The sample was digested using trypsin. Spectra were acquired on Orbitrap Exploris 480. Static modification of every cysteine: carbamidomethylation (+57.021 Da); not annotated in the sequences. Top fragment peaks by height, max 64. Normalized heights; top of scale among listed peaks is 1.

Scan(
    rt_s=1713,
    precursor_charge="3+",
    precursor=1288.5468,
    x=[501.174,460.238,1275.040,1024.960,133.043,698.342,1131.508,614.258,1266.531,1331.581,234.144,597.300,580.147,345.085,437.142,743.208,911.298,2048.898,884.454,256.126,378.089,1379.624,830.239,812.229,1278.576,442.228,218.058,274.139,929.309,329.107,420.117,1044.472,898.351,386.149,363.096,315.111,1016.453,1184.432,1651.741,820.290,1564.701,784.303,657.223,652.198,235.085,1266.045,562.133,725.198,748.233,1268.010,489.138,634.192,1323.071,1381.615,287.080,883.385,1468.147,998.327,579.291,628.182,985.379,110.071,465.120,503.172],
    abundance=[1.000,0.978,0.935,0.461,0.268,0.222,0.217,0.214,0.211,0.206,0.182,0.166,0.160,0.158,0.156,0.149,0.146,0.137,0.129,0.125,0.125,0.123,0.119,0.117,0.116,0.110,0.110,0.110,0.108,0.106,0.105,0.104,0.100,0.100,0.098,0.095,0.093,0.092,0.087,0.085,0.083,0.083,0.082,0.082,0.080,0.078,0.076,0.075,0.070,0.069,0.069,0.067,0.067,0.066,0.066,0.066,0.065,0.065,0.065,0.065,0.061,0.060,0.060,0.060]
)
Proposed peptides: {"DSCGCYSVSSVLPGCADPWNSGQTFSCSVTHPESK": 0.90}
Elemental formula: C160H239N45O59S4; Order not shown by the fragments: D1-C3, S9-V11, P13-D17, P18-W19, G22-Q23, S28-V29, P32-E33, S34-K35
Fragment matches: PGCAD internal = 501.174, y4 = 460.238, y23++ = 1275.040, y18++ = 1024.960, imm C(cam) = 133.043, y6 = 698.342, y10 = 1131.508, y23-NH3++ = 1266.531, y24++ = 1331.581, y2 = 234.144, y5 = 597.300, b5 = 580.147, b3-H2O = 345.085, b6 = 743.208, b8-H2O = 911.298, y18 = 2048.898, y8 = 884.454, SVS-H2O internal = 256.126, CGC internal = 378.089, y12 = 1379.624, b7 = 830.239, b7-H2O = 812.229, y11 = 1278.576, y4-H2O = 442.228, CG internal = 218.058, SVS internal = 274.139, b8 = 929.309, b4 = 420.117, y9 = 1044.472, PGCA internal = 386.149, b3 = 363.096, PGC internal = 315.111, y18-NH3++ = 1016.453, b11-H2O = 1184.432, y15 = 1651.741, y14 = 1564.701, y23-H2O++ = 1266.045, b5-H2O = 562.133, b6-H2O = 725.198, y24-NH3++ = 1323.071, y16++ = 883.385, y27++ = 1468.147, b9-H2O = 998.327, y5-H2O = 579.291, imm H = 110.071, SCGC internal = 465.120